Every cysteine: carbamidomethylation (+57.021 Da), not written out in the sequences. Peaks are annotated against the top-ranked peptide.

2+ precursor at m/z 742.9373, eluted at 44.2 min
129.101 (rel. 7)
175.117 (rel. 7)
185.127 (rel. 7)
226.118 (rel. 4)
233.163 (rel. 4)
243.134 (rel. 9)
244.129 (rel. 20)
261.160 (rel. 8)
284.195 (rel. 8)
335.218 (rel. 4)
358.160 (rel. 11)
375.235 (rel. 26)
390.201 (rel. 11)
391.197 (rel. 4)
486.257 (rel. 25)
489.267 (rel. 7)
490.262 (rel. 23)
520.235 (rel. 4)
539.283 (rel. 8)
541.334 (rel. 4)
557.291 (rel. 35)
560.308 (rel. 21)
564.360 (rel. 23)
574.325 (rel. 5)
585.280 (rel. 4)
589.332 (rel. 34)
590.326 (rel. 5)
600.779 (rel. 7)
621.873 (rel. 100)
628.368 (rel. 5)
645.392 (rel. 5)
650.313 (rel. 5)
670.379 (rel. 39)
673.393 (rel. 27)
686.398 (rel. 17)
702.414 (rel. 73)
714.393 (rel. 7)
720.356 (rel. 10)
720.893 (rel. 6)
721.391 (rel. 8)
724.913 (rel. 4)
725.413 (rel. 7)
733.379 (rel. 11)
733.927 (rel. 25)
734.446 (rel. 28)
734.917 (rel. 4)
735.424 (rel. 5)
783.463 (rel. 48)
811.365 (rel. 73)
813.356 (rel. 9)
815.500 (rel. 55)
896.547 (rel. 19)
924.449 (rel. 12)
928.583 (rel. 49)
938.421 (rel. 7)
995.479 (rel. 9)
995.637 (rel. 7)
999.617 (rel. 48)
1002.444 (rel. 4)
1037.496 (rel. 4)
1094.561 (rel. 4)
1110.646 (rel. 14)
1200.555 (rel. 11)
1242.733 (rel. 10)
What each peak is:
175.117,y1
375.235,y3
490.262,y4
589.332,y5
702.414,y6
815.500,y7
928.583,y8
999.617,y9
564.360,y10++
1242.733,y11
621.873,y11++
686.398,y12++
243.134,b2
358.160,b3
486.257,b4
557.291,b5
670.379,b6
783.463,b7
896.547,b8
1110.646,b10
539.283,b5-H2O
733.927,prec-H2O++
185.127,internal-AL
244.129,internal-DK
Ranking:
#1 IEDKALILVDSLR	0.99
Theoretical neutral mass: 1483.8610 Da
Precursor mass error: -0.6 ppm
Measured neutral mass: 1483.860 Da
Stretches of unproven order: S11-L12

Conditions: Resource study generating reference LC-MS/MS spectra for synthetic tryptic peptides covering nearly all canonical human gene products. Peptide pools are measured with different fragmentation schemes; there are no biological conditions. The fragmentation method was HCD. Source: synthetic peptides.